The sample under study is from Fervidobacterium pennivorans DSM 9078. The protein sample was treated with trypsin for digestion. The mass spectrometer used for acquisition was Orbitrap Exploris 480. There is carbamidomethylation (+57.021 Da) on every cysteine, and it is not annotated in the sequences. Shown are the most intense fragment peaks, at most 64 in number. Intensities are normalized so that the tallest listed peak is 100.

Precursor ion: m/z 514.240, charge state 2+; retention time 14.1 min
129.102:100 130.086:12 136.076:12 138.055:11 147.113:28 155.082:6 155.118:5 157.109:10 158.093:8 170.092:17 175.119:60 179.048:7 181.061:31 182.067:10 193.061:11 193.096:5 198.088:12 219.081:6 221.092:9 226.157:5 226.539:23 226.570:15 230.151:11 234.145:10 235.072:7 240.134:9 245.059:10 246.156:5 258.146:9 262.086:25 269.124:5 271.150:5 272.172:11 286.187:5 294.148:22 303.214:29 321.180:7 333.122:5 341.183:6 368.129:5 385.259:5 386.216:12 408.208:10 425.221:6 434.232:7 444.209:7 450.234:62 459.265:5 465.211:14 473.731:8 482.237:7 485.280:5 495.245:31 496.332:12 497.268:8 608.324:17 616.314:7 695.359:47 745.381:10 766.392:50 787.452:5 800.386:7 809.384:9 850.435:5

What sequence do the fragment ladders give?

The precursor is at m/z 514.240, its charge is 2+, and its neutral mass is 1026.465 Da.

y ladder from the C-terminus, baseline water + proton = 19.018:
y1 147.113: +128.095 = K
y2 234.145: +87.032 = S
y3 321.180: +87.035 = S
y4 408.208: +87.028 = S
y5 495.245: +87.037 = S
y6 608.324: +113.079 = L/I
y7 695.359: +87.035 = S
y8 766.392: +71.033 = A
Last y ion to MH+: 261.08 = a gap (could be C(+57.02) + T, or M(+15.99) + N, in either order)

For the b series, read from the N-terminus and start from a proton (1.007):
b2 262.086: +261.079 = a gap (could be C(+57.02) + T, or M(+15.99) + N, in either order)
b3 333.122: +71.036 = A

Partial sequence: <261.079>ASLSSSSK. L stands for leucine or isoleucine, which have the same mass.

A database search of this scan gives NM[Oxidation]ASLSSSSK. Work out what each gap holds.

NM[Oxidation] accounts for the 261.079 gap (calc. 261.078).
The whole peptide comes to 1026.465 Da, against 1026.465 measured.

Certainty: 0.99
Ion assignments:
  147.11 y1
  234.15 y2
  321.18 y3
  408.21 y4
  495.25 y5
  608.32 y6
  695.36 y7
  766.39 y8
  262.09 b2
  333.12 b3
  129.10 y1-H2O
  130.09 y1-NH3
  198.09 b2-CH4SO
  245.06 b2-NH3
  269.12 b3-CH4SO